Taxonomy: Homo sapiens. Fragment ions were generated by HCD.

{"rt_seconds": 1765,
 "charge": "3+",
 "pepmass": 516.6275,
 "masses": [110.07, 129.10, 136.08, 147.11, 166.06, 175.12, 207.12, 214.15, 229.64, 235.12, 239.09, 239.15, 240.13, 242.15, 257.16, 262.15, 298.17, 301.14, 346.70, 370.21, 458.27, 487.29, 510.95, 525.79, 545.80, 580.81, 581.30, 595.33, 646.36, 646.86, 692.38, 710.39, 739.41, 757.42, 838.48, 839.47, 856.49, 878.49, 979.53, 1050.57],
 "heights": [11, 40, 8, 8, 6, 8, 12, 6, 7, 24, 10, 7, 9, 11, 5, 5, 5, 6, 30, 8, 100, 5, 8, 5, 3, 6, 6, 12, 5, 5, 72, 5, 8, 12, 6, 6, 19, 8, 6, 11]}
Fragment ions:
175.12 y1 +R
262.15 y2 +S
458.27 y4 +PV
229.64 y4²⁺
595.33 y5 +H
298.17 y5²⁺
692.38 y6 +P
346.70 y6²⁺
878.49 y8 +SV
979.53 y9 +T
1050.57 y10 +A
525.79 y10²⁺
646.36 y12²⁺ +LQ
710.39 y13²⁺ +Q
257.16 b2 +KQ
757.42 b7
856.49 b8 +V
545.80 b10²⁺ +PH
580.81 y11-H2O²⁺
581.30 y11-NH3²⁺
239.15 b2-H2O
240.13 b2-NH3
739.41 b7-H2O
370.21 b7-H2O²⁺
838.48 b8-H2O
839.47 b8-NH3
510.95 parent-NH3³⁺
207.12 internal-PH-CO
214.15 internal-QL-CO
235.12 internal-PH
242.15 internal-QL
110.07 immonium H
646.86 y12²⁺ M+1
Potential peptides:
- KQLQATSVPHPVSR, very strong
Elemental formula: C67H114N22O20 | Error: +1.7 ppm | Intensity explained: 85% | Observed mass: 1546.861 Da | Order not shown by the fragments: L3-Q4, P11-V12